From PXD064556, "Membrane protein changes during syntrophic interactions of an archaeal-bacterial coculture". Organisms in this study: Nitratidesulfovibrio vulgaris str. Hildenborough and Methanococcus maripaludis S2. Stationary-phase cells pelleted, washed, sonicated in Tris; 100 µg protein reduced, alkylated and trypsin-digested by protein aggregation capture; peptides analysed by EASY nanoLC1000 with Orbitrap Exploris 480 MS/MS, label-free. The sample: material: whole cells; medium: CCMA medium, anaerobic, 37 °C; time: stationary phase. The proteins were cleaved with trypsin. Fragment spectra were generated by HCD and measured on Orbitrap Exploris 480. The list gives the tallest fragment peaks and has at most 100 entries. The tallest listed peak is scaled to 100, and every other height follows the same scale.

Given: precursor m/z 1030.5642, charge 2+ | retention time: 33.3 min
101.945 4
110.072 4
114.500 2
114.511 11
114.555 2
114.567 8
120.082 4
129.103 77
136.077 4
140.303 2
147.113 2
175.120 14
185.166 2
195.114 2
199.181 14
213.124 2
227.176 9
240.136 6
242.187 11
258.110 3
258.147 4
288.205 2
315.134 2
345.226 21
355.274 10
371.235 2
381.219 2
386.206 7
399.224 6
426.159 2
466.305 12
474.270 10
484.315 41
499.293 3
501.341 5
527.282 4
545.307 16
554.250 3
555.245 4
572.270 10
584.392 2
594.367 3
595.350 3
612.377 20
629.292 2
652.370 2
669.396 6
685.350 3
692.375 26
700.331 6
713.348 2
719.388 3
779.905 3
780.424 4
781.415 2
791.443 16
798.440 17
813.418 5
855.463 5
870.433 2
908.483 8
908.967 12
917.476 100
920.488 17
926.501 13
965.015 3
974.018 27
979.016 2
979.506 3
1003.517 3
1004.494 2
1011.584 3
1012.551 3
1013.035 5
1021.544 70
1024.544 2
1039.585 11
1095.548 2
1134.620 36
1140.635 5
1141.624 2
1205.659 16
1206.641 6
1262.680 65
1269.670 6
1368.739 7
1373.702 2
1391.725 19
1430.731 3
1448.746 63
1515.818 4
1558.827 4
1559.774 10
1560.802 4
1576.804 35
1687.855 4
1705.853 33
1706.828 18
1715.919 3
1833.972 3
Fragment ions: {"175.120": "y1 +R", "288.205": "y2 +I", "345.226": "y3 +G", "474.270": "y4 +E", "545.307": "y5 +A", "692.375": "y6 +F", "791.443": "y7 +V", "920.488": "y8 +E", "1021.544": "y9 +T", "1134.620": "y10 +L", "1205.659": "y11 +A", "1262.680": "y12 +G", "1391.725": "y13 +E", "1448.746": "y14 +G", "1576.804": "y15 +Q", "1705.853": "y16 +E", "917.476": "y17²⁺ +K", "974.018": "y18²⁺ +L", "227.176": "b2 +IL", "355.274": "b3 +K", "484.315": "b4 +E", "612.377": "b5 +Q", "669.396": "b6 +G", "798.440": "b7 +E", "855.463": "b8 +G", "926.501": "b9 +A", "1039.585": "b10 +L", "1140.635": "b11 +T", "1269.670": "b12 +E", "1368.739": "b13 +V", "1515.818": "b14 +F", "1003.517": "y9-H2O", "1373.702": "y13-H2O", "1430.731": "y14-H2O", "1559.774": "y15-NH3", "779.905": "y15-H2O²⁺", "908.967": "y17-NH3²⁺", "965.015": "y18-H2O²⁺", "466.305": "b4-H2O", "594.367": "b5-H2O", "595.350": "b5-NH3", "652.370": "b6-NH3", "780.424": "b7-H2O", "781.415": "b7-NH3", "908.483": "b9-H2O", "199.181": "a2", "1011.584": "a10", "240.136": "internal KE-H2O", "242.187": "internal LK", "258.110": "internal EQ", "258.147": "internal KE", "315.134": "internal EQG", "386.206": "internal KEQ", "499.293": "internal LKEQ", "120.082": "imm(F)"}
Peptide call: ILKEQGEGALTEVFAEGIR
Probability correct: 99%
PTMs: none | Calculated mass: 2059.0950 Da | Cleavages seen: 18 of 18 | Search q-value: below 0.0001 | Taxon: Methanococcus maripaludis | Observed mass: 2059.114 Da | Residues the ladder does not order: none